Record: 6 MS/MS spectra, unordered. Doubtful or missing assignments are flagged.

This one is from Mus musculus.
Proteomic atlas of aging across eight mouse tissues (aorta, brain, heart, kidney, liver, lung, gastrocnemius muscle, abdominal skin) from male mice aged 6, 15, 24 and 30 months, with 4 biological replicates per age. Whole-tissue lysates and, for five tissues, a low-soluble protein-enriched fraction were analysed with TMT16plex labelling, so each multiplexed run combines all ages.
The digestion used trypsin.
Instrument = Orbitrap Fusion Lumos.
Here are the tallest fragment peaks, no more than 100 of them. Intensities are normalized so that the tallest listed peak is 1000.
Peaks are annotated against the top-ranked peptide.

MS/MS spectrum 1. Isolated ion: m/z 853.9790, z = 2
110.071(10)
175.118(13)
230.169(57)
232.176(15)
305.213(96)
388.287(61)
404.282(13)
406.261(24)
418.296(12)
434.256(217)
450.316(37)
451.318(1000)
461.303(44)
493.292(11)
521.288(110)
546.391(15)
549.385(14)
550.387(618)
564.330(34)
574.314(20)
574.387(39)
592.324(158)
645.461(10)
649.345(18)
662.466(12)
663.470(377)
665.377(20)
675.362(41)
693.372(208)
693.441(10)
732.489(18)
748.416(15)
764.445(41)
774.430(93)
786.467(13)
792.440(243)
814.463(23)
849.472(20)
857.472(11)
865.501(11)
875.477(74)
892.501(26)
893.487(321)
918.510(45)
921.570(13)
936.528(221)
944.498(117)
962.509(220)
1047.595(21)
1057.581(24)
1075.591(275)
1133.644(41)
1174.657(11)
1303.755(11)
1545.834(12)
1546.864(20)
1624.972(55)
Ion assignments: 451.32: y1, 550.39: y2, 663.47: y3, 814.46: y4, 434.26: b1, 521.29: b2, 592.32: b3, 693.37: b4, 792.44: b5, 893.49: b6, 645.46: y3-H2O, 574.31: b3-H2O, 675.36: b4-H2O, 774.43: b5-H2O, 875.48: b6-H2O, 406.26: a1, 493.29: a2, 564.33: a3, 665.38: a4, 764.45: a5, 305.21: whole tag
Putative IDs:
  [+304.2071]-ESATVTC[+47.9847]LVK[+304.2071]: low

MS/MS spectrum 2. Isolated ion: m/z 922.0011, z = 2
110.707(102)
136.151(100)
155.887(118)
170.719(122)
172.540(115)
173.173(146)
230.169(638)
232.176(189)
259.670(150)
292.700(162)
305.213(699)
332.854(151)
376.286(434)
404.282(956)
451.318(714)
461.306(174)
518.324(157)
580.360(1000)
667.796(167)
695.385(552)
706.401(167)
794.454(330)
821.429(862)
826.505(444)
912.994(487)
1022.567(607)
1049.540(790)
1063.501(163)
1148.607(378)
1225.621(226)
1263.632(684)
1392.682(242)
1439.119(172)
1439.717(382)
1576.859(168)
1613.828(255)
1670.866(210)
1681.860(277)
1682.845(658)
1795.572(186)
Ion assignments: 451.32: y1, 580.36: y2, 695.39: y3, 794.45: y4, 1022.57: y6, 1439.72: y11, 404.28: b1, 461.31: b2, 518.32: b3, 706.40: b5, 821.43: b6, 1049.54: b8, 1148.61: b9, 1263.63: b10, 1392.68: b11, 376.29: a1, 912.99: precursor-H2O²⁺, 305.21: whole tag
Putative IDs:
  [TMTpro]-VGGTSDVEVN[Deamidated]EK[TMTpro]: high
PTMs: a TMTpro tag on the N-terminus, deamidation on N10 and a TMTpro tag on K12; Bond coverage: 9 of 11; From protein: 60 kDa heat shock protein, mitochondrial (Hspd1, P63038)

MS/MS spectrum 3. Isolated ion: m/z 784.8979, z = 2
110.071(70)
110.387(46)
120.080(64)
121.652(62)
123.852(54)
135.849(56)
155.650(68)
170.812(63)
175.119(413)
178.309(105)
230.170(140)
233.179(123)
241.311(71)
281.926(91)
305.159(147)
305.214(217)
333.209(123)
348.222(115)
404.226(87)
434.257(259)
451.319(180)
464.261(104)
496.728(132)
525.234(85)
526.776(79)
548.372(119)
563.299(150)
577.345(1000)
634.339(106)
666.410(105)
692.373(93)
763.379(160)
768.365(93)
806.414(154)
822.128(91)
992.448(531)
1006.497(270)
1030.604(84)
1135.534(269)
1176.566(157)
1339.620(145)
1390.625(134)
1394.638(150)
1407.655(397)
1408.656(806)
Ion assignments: 175.12: y1, 464.26: y4, 577.35: y5, 692.37: y6, 806.41: y7, 1006.50: y9, 1135.53: y10, 434.26: b1, 563.30: b2, 634.34: b3, 763.38: b4, 992.45: b6, 1176.57: b8, 305.16: y2-NH3, 120.08: imm. F, 305.21: whole tag
Putative IDs:
  [TMTpro]-EEAENN[Deamidated]LAAFR: high
PTMs: a TMTpro tag on the N-terminus and deamidation on N6; Bond coverage: 9 of 10; From protein: Desmin (Des, P31001)

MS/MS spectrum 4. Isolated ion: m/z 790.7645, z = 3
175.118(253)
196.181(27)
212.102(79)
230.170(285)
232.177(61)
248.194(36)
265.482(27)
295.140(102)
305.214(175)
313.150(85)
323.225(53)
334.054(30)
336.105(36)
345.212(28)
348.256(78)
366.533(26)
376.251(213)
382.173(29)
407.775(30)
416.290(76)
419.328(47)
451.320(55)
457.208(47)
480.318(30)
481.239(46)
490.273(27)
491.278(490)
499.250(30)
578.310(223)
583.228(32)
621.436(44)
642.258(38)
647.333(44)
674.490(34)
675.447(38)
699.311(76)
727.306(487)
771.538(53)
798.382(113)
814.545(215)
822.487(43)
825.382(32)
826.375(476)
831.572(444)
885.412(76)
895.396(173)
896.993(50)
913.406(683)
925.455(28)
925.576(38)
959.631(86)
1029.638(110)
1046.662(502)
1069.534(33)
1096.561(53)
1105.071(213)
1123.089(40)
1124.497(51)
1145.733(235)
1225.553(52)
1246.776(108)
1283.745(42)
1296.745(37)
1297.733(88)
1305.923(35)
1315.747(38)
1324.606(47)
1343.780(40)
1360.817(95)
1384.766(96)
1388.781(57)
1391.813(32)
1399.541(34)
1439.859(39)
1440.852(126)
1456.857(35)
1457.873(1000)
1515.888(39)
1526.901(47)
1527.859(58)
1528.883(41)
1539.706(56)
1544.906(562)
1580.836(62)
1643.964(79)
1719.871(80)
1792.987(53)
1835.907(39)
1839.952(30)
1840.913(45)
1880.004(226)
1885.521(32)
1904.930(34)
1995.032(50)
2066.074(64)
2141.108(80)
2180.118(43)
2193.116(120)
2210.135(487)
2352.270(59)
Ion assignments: 621.44: y2, 831.57: y4, 416.29: y4²⁺, 959.63: y5, 480.32: y5²⁺, 1046.66: y6, 1145.73: y7, 1246.78: y8, 1360.82: y9, 1457.87: y10, 1544.91: y11, 1643.96: y12, 822.49: y12²⁺, 896.99: y13²⁺, 1880.00: y14, 1995.03: y15, 376.25: b1, 491.28: b2, 578.31: b3, 727.31: b4, 826.38: b5, 913.41: b6, 1124.50: b8, 1225.55: b9, 1324.61: b10, 1539.71: b12, 814.55: y4-NH3, 407.78: y4-NH3²⁺, 1029.64: y6-NH3, 1439.86: y10-H2O, 1440.85: y10-NH3, 1526.90: y11-H2O, 895.40: b6-H2O, 348.26: a1, 699.31: a4, 798.38: a5, 885.41: a6, 212.10: int. PN, 295.14: int. PNT-H2O, 313.15: int. PNT, 336.11: int. SC[+45.9877]V, 499.25: int. PNTVS, 305.21: whole tag
Putative IDs:
  [+304.2071]-ADSC[+45.9877]VSPNTVSQPLK[+304.2071]R[+14.0157]: very low

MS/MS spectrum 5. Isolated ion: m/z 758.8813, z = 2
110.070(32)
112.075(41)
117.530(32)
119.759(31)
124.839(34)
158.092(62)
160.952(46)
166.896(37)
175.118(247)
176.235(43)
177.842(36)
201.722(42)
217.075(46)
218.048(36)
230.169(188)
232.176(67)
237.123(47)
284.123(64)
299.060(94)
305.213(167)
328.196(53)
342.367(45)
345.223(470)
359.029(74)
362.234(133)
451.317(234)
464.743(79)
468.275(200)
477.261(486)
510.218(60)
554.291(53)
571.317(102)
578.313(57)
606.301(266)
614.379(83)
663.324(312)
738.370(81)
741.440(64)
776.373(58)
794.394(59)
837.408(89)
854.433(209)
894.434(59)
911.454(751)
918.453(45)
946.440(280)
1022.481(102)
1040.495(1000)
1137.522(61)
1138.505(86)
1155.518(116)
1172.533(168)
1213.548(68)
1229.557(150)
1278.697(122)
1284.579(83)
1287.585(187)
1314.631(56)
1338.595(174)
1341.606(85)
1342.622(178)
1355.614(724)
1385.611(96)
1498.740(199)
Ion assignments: 175.12: y1, 345.22: y3, 571.32: y5, 854.43: y8, 911.45: y9, 1040.50: y10, 1155.52: y11, 362.23: b1, 477.26: b2, 606.30: b3, 663.32: b4, 776.37: b5, 946.44: b7, 1172.53: b9, 1229.56: b10, 158.09: y1-NH3, 328.20: y3-NH3, 554.29: y5-NH3, 837.41: y8-NH3, 894.43: y9-NH3, 1022.48: y10-H2O, 1138.51: y11-NH3, 578.31: a3, 284.12: int. GP[Oxidation]P[Oxidation], 510.22: int. P[Oxidation]P[Oxidation]GPE, 305.21: whole tag
Putative IDs:
  [TMTpro]-GDEGP[Oxidation]P[Oxidation]GPEGLR: medium

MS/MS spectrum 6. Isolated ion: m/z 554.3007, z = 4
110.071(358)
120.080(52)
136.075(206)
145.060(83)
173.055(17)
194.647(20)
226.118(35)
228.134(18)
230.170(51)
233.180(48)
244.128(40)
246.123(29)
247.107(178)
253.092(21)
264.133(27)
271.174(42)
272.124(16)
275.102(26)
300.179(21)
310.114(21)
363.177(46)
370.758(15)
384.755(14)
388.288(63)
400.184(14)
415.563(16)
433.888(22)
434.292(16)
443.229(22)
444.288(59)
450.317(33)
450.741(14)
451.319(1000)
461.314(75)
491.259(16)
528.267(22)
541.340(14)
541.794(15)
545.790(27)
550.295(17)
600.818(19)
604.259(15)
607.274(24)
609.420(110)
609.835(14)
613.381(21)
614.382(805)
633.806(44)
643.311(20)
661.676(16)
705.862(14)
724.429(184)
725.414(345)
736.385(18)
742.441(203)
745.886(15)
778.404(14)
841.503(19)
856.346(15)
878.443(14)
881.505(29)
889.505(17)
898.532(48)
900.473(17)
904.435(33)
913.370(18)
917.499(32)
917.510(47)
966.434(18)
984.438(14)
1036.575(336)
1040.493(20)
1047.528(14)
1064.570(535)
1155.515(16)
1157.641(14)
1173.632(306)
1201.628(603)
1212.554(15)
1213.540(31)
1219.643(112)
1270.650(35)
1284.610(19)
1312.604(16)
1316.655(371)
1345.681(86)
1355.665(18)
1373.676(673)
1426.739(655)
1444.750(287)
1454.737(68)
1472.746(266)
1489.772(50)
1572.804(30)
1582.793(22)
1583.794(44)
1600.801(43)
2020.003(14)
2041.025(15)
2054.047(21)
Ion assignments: 451.32: y1, 614.38: y2, 742.44: y3, 841.50: y4, 898.53: y5, 461.31: b1, 384.76: b4²⁺, 917.50: b5, 1064.57: b6, 1201.63: b7, 1316.66: b8, 1373.68: b9, 1472.75: b10, 1600.80: b11, 434.29: y1-NH3, 724.43: y3-H2O, 725.41: y3-NH3, 881.51: y5-NH3, 541.34: b2-NH3, 271.17: b2-NH3²⁺, 900.47: b5-NH3, 450.74: b5-NH3²⁺, 1355.67: b9-H2O, 1454.74: b10-H2O, 1582.79: b11-H2O, 889.51: a5, 1036.58: a6, 1173.63: a7, 1345.68: a9, 1444.75: a10, 1572.80: a11, 145.06: int. N[+0.9840]G-CO, 173.06: int. N[+0.9840]G, 228.13: int. VQ, 253.09: int. HN[+0.9840], 272.12: int. N[+0.9840]GV, 310.11: int. HN[+0.9840]G, 400.18: int. N[+0.9840]GVQ, 604.26: int. PPLC[+45.9877]F, 110.07: imm. H, 120.08: imm. F, 136.08: imm. Y
Putative IDs:
  [+304.2071]-RPPLC[+45.9877]FHN[+0.9840]GVQYK[+304.2071]: fairly high
From protein: Thrombospondin-1 (Thbs1, P35441)